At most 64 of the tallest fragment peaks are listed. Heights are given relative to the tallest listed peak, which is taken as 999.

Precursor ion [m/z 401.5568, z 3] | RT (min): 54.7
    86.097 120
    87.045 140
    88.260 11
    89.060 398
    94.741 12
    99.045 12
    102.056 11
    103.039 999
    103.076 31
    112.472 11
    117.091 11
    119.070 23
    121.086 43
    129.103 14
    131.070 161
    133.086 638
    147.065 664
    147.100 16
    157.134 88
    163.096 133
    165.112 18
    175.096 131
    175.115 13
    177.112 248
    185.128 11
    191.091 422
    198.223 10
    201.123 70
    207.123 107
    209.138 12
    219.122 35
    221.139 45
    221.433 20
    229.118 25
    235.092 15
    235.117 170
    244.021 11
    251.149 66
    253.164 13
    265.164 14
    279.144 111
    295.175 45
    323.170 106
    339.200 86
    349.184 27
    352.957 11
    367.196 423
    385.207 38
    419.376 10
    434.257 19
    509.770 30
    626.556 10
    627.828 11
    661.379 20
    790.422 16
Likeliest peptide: ALDLENIMRK - fairly confident, 90%
Modified residues: none; Share of listed intensity explained: 6%; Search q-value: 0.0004; From protein: E3 ubiquitin-protein ligase RNF138 (RNF138, Q8WVD3); Residues the ladder does not order: A1-L2, D3-L4, N6-I7, M8-K10
Interpreted peaks: 434.26 = y3 | 661.38 = y5 | 790.42 = y6 | 509.77 = y8 2+ | 185.13 = b2 | 129.10 = y1-H2O | 157.13 = a2 | 86.10 = imm L/I | 102.06 = imm E

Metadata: Sample source (organism): Homo sapiens. Sample conditions: strain: HEK293; material: cell lysate; extract: GFP-Trap affinity pull-down. The enzyme used for digestion was trypsin. Acquisition: HCD on Q Exactive HF-X.